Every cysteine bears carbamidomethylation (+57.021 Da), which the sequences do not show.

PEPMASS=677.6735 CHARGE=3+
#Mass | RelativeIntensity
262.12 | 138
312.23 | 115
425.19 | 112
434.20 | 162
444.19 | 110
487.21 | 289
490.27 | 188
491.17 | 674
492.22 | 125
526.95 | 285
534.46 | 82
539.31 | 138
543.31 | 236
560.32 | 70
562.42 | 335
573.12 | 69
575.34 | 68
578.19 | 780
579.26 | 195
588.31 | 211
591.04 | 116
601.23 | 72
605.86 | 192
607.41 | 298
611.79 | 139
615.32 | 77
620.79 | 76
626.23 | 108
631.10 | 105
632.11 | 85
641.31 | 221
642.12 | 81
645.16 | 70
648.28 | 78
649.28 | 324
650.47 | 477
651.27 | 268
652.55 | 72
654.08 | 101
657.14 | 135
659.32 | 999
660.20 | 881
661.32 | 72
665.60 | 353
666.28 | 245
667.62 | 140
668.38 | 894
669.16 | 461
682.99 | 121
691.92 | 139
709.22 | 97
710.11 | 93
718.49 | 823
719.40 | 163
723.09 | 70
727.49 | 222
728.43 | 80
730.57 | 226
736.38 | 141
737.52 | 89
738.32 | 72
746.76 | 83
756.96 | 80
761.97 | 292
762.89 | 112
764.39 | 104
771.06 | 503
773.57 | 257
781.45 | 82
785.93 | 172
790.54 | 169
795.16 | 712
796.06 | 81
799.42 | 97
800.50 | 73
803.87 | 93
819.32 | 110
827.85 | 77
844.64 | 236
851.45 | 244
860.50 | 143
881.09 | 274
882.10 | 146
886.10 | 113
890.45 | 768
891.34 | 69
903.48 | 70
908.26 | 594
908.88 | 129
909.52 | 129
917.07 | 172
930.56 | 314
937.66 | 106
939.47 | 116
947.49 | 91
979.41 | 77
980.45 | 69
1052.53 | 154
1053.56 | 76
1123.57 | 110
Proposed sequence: VVILNGANTGLAGDSASGGDSR
Conf.: almost certain, 99%
Calculated mass: 2030.0029 Da; Precursor mass error: -2.1 ppm; Backbone bonds with an ion: 18 of 21; Neutral mass: 2029.999 Da
Assigned peaks:
- y(2), 262.12
- y(4), 434.20
- y(5), 491.17
- y(6), 578.19
- y(7), 649.28
- y(8), 736.38
- y(10), 908.26
- y(11), 979.41
- y(11) 2+, 490.27
- y(13) 2+, 575.34
- y(14) 2+, 626.23
- y(16) 2+, 718.49
- y(17) 2+, 746.76
- y(18) 2+, 803.87
- y(19) 2+, 860.50
- y(20) 2+, 917.07
- b(3), 312.23
- b(4), 425.19
- b(5), 539.31
- b(8), 781.45
- b(10), 939.47
- b(11), 1052.53
- b(11) 2+, 526.95
- b(12), 1123.57
- b(12) 2+, 562.42
- b(13) 2+, 591.04
- b(14) 2+, 648.28
- b(15) 2+, 691.92
- b(16) 2+, 727.49
- b(17) 2+, 771.06
- b(18) 2+, 799.42
- b(19) 2+, 827.85
- b(8)-NH3, 764.39
- b(17)-H2O 2+, 761.97
- b(18)-H2O 2+, 790.54
- y(15) 2+ or b(15)-H2O 2+, 682.99
- y(9) or y(19)-H2O 2+, 851.45
- y(5) 13C, 492.22
- y(6) 13C, 579.26
- b(11) 13C, 1053.56

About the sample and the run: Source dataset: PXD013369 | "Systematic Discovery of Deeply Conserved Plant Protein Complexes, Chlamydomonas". Taxon: Chlamydomonas reinhardtii. Sample conditions: run type: fraction series; strain: UTEX 2337 (cell wall-less); material: whole cells; extract: nuclear extract (CelLytic PN kit); method: size exclusion fractionation (BioSep-SEC-s4000), Orbitrap Fusion; fraction: 14. Enzymatic digestion was performed using trypsin. The fragment scans are low resolution (about ±0.5 m/z).